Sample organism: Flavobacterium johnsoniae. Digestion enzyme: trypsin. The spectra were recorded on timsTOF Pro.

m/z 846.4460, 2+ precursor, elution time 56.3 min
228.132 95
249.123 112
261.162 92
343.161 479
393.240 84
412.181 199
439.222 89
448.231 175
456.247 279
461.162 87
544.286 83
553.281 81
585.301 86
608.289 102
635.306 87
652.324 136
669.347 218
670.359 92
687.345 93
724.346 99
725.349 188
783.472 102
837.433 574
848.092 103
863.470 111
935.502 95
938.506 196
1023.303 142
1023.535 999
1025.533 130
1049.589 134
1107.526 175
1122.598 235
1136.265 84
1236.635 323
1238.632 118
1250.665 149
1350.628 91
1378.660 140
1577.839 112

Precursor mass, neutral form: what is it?
1690.877 Da = 2 × (m/z − 1.00728).

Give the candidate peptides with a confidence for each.
  DNLINVSVLEFC(cam)IR (99%)

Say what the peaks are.
228.13 = int. NL | 343.16 = b3 | 439.22 = b4-NH3 | 448.23 = y3 | 456.25 = b4 | 553.28 = y9-NH3 2+ | 652.32 = b6-NH3 | 669.35 = b6 | 724.35 = y5 | 837.43 = y6 | 1023.54 = y8 | 1122.60 = y9 | 1236.64 = y10

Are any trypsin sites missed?
None.

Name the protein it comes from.
Glutamine--tRNA ligase (BKM63_06090, A0A1J7BUR3), residues 321 to 334 (shared; other genes: 1).

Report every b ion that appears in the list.
b3, b4 and b6.